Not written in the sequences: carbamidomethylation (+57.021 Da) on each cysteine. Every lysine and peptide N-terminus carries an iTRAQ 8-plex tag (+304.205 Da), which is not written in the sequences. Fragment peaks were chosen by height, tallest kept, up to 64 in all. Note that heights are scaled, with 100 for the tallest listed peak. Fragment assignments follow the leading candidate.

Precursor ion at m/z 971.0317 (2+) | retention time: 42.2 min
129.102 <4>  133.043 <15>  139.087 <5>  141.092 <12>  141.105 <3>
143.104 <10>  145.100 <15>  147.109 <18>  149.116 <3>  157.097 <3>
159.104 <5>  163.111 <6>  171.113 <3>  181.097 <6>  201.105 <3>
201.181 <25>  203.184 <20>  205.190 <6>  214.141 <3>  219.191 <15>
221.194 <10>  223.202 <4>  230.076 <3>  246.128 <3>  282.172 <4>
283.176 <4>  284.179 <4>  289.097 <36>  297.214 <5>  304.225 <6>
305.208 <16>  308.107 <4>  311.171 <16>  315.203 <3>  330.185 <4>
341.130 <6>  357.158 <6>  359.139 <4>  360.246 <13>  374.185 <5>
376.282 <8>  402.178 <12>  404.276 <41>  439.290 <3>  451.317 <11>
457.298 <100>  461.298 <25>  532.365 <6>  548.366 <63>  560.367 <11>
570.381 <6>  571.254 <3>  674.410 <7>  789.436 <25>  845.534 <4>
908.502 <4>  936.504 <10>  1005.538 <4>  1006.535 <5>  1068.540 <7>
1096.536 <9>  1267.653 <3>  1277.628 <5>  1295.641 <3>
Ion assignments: 548.366 -> y2, 404.276 -> b1, 789.436 -> b5, 461.298 -> b2, 305.208 -> intact tag, 133.043 -> imm(C(cam)), 451.317 -> y1, 560.367 -> b3, 936.504 -> b6, 1096.536 -> b7, 376.282 -> a1, 1068.540 -> a7, 674.410 -> b4, 532.365 -> a3, 908.502 -> a6, 845.534 -> y5, 359.139 -> CPT internal, 1267.653 -> y8
Interpretation: VGVNDFCPTVPK - 99%
Modified residues: only the fixed ones
Formula: C73[13C]14H141N21[15N]2O24S
Calculated mass: 1940.0651 Da
Matched intensity: 38%
Bonds covered: 9 of 11
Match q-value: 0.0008
Precursor neutral mass: 1940.049 Da
Order not shown by the fragments: P8-V10

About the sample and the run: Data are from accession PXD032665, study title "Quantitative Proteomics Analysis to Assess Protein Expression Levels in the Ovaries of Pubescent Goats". The material is from Capra hircus. The digesting enzyme was trypsin. The mass spectrometer used for acquisition was Q Exactive HF.